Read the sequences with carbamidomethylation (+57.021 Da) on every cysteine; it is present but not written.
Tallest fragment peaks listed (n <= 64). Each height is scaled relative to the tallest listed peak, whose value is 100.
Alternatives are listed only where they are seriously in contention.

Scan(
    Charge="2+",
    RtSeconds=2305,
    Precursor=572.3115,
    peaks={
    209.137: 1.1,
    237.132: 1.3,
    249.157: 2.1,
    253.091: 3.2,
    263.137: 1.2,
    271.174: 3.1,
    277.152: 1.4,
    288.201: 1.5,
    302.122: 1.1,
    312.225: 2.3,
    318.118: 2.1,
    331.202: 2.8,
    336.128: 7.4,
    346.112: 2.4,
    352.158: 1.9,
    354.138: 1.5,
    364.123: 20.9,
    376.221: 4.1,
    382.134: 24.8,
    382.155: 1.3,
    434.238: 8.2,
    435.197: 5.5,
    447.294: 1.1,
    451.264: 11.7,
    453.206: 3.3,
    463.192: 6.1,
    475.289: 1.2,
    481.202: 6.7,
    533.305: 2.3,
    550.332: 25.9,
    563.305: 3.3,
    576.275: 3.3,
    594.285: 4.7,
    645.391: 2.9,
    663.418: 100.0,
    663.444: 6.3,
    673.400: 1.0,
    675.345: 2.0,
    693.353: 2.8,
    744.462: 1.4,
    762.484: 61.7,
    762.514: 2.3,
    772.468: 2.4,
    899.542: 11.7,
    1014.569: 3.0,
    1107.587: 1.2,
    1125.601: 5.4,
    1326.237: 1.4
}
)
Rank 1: EDHVLVYIR [0.99]
Mods: none | Molecular formula: C52H82N14O15 | Monoisotopic mass: 1142.6084 Da | Precursor mass error: +0.0 ppm | Measured neutral mass: 1142.608 Da
Marked peaks:
ion	m/z
HV-CO internal	209.137
HV internal	237.132
YI-CO internal	249.157
DH internal	253.091
VY internal	263.137
y2-NH3	271.174
YI internal	277.152
y2	288.201
VLV internal	312.225
DHV internal	352.158
a3	354.138
b3-H2O	364.123
LVY internal	376.221
b3	382.134
y3-NH3	434.238
y3	451.264
a4	453.206
b4-H2O	463.192
VLVY internal	475.289
b4	481.202
y4-NH3	533.305
y4	550.332
p-H2O^2+	563.305
b5-H2O	576.275
b5	594.285
y5	663.418
b6-H2O	675.345
b6	693.353
y6	762.484
y7	899.542
y8	1014.569

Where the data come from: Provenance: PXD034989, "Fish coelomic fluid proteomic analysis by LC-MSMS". Enzyme used for proteolysis: trypsin. Instrument | timsTOF Pro.